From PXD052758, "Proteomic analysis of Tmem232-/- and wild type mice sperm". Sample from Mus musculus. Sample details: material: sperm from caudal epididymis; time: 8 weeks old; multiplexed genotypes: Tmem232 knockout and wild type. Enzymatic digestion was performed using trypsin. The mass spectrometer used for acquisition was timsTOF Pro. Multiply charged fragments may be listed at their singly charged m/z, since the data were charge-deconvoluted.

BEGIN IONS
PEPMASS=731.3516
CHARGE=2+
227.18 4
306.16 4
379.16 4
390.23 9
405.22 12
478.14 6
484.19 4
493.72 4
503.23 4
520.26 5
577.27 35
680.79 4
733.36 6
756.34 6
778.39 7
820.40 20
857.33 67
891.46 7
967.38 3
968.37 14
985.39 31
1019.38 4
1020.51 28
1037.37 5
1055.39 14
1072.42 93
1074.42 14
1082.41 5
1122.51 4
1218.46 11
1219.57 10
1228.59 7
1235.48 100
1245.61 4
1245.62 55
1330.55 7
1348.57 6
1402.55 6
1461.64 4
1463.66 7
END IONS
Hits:
#1 SEPQSLSNEALMR: 90%
Modified residues: none
Elemental formula: C59H100N18O23S
Monoisotopic mass: 1460.6929 Da
Precursor error: -2.9 ppm
Cleavages seen: 5 of 12
Protein: Diablo IAP-binding mitochondrial protein (Diablo, Q9JIQ3)
Protein positions: 61-73
Species: Mus musculus
Precursor neutral mass: 1460.689 Da
Order not fixed by the main ion series: S1-E2, P3-Q4, S5-L6, N8-L11, M12-R13
Ion assignments: 306.16 [y2]; 733.36 [y6]; 820.40 [y7]; 1020.51 [y9]; 1228.59 [y11-NH3]; 1245.62 [y11]